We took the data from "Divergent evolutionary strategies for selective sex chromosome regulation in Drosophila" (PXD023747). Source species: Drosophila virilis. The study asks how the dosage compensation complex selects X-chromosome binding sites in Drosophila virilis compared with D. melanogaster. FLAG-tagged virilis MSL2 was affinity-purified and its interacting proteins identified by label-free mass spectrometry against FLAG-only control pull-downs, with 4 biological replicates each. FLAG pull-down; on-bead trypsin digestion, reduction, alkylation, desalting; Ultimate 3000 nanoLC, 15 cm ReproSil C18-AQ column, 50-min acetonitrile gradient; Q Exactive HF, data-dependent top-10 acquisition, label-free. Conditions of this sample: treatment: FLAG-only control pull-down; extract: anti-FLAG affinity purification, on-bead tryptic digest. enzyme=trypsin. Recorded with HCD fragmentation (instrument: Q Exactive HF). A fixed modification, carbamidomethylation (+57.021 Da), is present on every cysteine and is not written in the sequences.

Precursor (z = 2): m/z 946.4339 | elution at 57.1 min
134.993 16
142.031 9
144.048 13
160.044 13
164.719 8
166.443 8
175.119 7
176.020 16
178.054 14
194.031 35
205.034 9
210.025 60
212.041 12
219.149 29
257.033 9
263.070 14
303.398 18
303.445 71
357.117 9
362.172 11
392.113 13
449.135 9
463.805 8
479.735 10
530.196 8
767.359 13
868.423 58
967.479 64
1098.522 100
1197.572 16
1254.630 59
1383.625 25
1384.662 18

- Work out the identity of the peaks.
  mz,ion
175.119,y(1)
767.359,y(6)
868.423,y(7)
967.479,y(8)
1098.522,y(9)
1197.572,y(10)
1254.630,y(11)
362.172,b(3)
219.149,a(2)
263.070,int. DM(+15.99)
392.113,int. DM(+15.99)E
449.135,int. DM(+15.99)EG

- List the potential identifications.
  #1 FVDM(+15.99)EGVMVTEAQYTR (confidence 99%)